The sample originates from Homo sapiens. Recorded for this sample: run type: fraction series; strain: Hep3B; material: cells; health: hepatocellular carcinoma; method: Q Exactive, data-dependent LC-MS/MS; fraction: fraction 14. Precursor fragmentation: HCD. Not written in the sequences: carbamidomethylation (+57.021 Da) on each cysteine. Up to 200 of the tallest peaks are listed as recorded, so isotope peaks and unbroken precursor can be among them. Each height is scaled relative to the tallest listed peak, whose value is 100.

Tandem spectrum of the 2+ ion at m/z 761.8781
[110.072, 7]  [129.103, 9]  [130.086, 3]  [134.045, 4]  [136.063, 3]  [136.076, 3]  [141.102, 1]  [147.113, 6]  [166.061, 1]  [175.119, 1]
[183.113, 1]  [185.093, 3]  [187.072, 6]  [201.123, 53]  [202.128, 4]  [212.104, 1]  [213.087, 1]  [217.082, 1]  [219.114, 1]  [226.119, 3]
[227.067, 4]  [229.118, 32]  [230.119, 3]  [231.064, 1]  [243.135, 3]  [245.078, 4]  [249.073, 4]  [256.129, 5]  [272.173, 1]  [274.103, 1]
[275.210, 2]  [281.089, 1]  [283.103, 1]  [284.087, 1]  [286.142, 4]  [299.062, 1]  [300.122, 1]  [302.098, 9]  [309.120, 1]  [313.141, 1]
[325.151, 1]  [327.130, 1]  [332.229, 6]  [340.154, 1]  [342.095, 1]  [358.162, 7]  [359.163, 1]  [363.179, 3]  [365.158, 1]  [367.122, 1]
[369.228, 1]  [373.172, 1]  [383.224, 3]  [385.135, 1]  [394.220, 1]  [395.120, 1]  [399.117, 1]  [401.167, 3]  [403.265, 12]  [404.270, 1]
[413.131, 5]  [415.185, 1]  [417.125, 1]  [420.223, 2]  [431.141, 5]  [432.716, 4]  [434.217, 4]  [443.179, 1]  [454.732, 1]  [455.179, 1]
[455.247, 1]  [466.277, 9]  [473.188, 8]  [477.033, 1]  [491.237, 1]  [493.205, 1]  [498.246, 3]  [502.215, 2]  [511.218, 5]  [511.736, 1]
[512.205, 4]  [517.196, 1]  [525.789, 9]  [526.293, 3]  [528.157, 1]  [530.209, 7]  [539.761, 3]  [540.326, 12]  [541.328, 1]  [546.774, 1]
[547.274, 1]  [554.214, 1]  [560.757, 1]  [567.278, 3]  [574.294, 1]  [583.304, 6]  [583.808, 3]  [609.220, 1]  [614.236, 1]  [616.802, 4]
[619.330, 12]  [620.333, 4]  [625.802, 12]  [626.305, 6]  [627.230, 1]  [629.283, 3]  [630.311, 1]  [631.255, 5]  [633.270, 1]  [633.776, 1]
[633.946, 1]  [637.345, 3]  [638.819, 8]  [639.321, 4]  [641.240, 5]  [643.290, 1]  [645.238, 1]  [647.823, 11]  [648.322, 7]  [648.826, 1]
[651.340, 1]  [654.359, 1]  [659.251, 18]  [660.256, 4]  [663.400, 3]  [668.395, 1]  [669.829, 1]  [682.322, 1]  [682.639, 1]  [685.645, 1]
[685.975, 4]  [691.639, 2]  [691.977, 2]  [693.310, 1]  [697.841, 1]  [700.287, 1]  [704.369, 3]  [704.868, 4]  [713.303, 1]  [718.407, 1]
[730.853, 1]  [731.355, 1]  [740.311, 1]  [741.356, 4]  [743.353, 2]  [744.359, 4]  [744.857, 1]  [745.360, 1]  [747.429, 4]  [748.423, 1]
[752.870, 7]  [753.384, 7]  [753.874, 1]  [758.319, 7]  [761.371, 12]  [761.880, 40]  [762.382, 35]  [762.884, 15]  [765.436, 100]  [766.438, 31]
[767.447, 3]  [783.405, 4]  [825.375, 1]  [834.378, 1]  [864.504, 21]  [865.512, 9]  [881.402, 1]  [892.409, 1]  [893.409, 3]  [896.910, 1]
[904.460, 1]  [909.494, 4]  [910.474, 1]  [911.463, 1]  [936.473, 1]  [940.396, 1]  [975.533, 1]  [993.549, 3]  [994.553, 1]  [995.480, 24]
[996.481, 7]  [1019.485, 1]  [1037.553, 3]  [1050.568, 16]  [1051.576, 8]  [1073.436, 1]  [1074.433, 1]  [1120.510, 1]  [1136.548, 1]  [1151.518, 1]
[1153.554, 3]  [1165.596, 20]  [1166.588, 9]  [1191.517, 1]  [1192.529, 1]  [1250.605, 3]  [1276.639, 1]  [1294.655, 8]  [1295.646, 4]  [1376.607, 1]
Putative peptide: DLEDGEVPQHAGKK [secure, 99%]
Precursor mass error: -0.5 ppm; Share of listed intensity explained: 68%; Bonds covered: 12 of 13; Protein match: Bromodomain-containing protein 3 (BRD3, Q15059); Taxon: Homo sapiens; Observed mass: 1521.742 Da
Interpreted peaks: 110.072 is imm. H, 129.103 is y_1-H2O, 130.086 is y_1-NH3, 147.113 is y_1, 201.123 is a_2, 202.128 is a_2 iso1, 217.082 is internal ED-CO, 226.119 is internal PQ, 227.067 is internal ED-H2O, 229.118 is b_2, 243.135 is internal LE, 245.078 is internal ED, 275.210 is y_2, 284.087 is internal EDG-H2O, 286.142 is internal GEV, 302.098 is internal EDG, 332.229 is y_3, 340.154 is b_3-H2O, 358.162 is b_3, 359.163 is b_3 iso1, 363.179 is internal PQH, 383.224 is y_7^2, 394.220 is internal HAGK, 401.167 is internal DGEV, 403.265 is y_4, 404.270 is y_4 iso1, 415.185 is internal LEDG, 431.141 is internal EDGE, 434.217 is internal PQHA, 455.179 is b_4-H2O, 473.188 is b_4, 491.237 is internal PQHAG, 502.215 is a_5, 525.789 is y_10^2, 526.293 is y_10^2 iso1, 530.209 is b_5, 540.326 is y_5, 541.328 is y_5 iso1, 574.294 is y_11-H2O^2, 583.304 is y_11^2, 583.808 is y_11^2 iso1, 619.330 is internal PQHAGK, 620.333 is internal PQHAGK iso1, 631.255 is a_6, 638.819 is y_12-H2O^2, 639.321 is y_12-H2O^2 iso1, 641.240 is b_6-H2O, 647.823 is y_12^2, 648.322 is y_12^2 iso1, 648.826 is y_12^2 iso2, 659.251 is b_6, 660.256 is b_6 iso1, 704.369 is y_13^2, 704.868 is y_13^2 iso1, 740.311 is b_7-H2O, 752.870 is precursor-H2O^2, 758.319 is b_7, 761.880 is precursor^2, 762.382 is precursor^2 iso1, 762.884 is precursor^2 iso2, 765.436 is y_7, 766.438 is y_7 iso1, 767.447 is y_7 iso2, 864.504 is y_8, 865.512 is y_8 iso1, 975.533 is y_9-H2O, 993.549 is y_9, 994.553 is y_9 iso1, 1050.568 is y_10, 1051.576 is y_10 iso1, 1165.596 is y_11, 1191.517 is b_11, 1192.529 is b_11 iso1, 1276.639 is y_12-H2O
Another precursor seems to contribute: EGSPGTPDESTPPPR (2+), giving 175.119 is y_1, 187.072 is b_2, 272.173 is y_2, 274.103 is b_3, 466.277 is y_4, 654.359 is y_6, 783.405 is y_7, 995.480 is y_9, 1153.554 is y_11, 1250.605 is y_12